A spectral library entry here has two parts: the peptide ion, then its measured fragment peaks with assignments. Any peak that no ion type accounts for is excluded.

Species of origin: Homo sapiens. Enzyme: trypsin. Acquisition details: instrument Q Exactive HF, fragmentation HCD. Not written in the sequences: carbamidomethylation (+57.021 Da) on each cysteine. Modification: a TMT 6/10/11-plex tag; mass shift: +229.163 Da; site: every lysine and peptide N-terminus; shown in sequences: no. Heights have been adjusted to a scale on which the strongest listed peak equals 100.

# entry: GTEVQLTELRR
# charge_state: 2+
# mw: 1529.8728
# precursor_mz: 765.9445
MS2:
(112.087, 9) [R-NH3 immonium]
(157.108, 6) [y1-H2O]
(158.092, 12) [y1-NH3]
(175.119, 100) [y1]
(230.170, 28) [whole tag]
(231.098, 6) [internal TE]
(259.197, 4) [a1]
(287.191, 10) [b1]
(360.244, 6) [a2]
(388.239, 8) [b2]
(427.278, 5) [y3-NH3]
(444.304, 6) [y3]
(489.287, 10) [a3]
(517.282, 38) [b3]
(588.355, 8) [a4]
(616.350, 27) [b4]
(678.887, 12) [b10 2+]
(716.413, 6) [a5]
(744.408, 44) [b5]
(756.937, 6) [precursor-H2O 2+]
(757.430, 32) [precursor-NH3 2+]
(829.497, 4) [a6]
(857.493, 21) [b6]
(940.531, 6) [b7-H2O]
(958.540, 11) [b7]
(997.580, 3) [y8-NH3]
(1059.588, 6) [a8]
(1069.573, 7) [b8-H2O]
(1087.582, 24) [b8]
(1200.670, 8) [b9]
END
Match confidence: high

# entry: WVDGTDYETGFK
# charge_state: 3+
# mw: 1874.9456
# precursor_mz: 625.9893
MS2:
(120.081, 28) [F immonium]
(136.076, 100) [Y immonium]
(141.066, 3) [internal GT-H2O]
(159.076, 3) [internal GT]
(230.170, 46) [whole tag]
(293.113, 3) [internal YE]
(376.276, 43) [y1]
(388.254, 5) [a1]
(416.250, 19) [b1]
(487.324, 2) [a2]
(515.318, 12) [b2]
(523.344, 17) [y2]
(580.366, 23) [y3]
(630.345, 27) [b3]
(681.413, 17) [y4]
(687.366, 7) [b4]
(760.418, 4) [a5]
(770.402, 3) [b5-H2O]
(788.414, 4) [b5]
(792.446, 2) [y5-H2O]
(885.430, 3) [b6-H2O]
(903.441, 47) [b6]
(1066.503, 3) [b7]
END
Match confidence: high